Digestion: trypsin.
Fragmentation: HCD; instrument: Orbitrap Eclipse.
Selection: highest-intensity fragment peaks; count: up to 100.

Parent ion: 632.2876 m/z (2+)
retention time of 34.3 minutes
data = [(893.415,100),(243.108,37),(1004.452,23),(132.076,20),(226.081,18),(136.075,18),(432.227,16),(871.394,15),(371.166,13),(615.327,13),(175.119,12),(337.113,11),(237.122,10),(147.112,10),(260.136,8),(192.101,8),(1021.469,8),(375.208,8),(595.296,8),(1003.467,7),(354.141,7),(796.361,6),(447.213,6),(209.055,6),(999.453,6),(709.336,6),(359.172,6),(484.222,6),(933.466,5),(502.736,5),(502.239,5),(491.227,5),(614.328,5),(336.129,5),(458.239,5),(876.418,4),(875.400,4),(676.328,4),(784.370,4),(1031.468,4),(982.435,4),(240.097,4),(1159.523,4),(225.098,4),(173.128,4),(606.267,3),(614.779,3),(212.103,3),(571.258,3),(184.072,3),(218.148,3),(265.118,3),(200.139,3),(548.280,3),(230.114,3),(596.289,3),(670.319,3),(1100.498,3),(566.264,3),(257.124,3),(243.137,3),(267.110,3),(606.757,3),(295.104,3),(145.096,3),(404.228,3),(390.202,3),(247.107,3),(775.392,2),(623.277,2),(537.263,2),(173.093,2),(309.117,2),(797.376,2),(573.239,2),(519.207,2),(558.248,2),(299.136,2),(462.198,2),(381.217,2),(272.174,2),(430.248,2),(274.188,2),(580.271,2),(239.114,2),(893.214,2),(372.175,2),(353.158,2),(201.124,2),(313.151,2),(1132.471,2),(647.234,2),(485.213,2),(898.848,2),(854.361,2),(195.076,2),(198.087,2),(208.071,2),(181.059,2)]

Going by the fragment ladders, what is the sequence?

The neutral mass is 1262.561 Da for the 2+ precursor at m/z 632.2876.

y-ion series, C-terminus onward, starting at 19.018 (water plus a proton):
y1 147.112: +128.094 = K
y2 218.148: +71.036 = A
y3 381.217: +163.069 = Y
y4 484.222: +103.005 = C
y? 670.319: +186.097 = possibly W, or S + V (order not shown)
y? 784.370: +114.051 = N
y? 871.394: +87.024 = S
y? 999.453: +128.059 = Q
y? 1100.498: +101.045 = T
Interval from the last y ion to the full peptide (MH+): 163.07 = Y

Partial sequence: YTQSN[186.097 Da]CYAK.

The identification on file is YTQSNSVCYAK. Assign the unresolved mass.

- SV: calculated 186.100, observed 186.097
The peptide's calculated mass is 1262.560 Da.

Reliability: 99%
Identified fragments: 136.075 is Imm-Y | 147.112 is y1 | 200.139 is y2-18 | 201.124 is y2-17 | 218.148 is y2 | 237.122 is a2 | 247.107 is b2-18 | 265.118 is b2 | 381.217 is y3 | 462.198 is b4-18 | 484.222 is y4 | 491.227 is y9-18^2+ | 566.264 is y5-17 | 623.277 is precursor-18^2+ | 670.319 is y6 | 784.370 is y7 | 854.361 is y8-17 | 871.394 is y8 | 982.435 is y9-17 | 999.453 is y9 | 1100.498 is y10